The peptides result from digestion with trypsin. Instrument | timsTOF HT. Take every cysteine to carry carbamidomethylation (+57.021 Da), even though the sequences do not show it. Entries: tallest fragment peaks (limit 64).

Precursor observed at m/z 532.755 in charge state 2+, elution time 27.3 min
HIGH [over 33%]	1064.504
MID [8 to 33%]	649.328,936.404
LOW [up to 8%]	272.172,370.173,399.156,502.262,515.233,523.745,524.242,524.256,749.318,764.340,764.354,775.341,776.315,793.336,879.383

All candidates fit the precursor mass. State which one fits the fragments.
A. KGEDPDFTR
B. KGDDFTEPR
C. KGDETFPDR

Chosen: B (KGDDFTEPR).

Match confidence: high, 99%
Peak annotations: 272.172 = y2, 502.262 = y4, 523.745 = parent-H2O^2, 524.242 = parent-NH3^2, 649.328 = y5, 764.354 = y6, 776.315 = b7-NH3, 793.336 = b7, 879.383 = y7, 936.404 = y8, 1064.504 = parent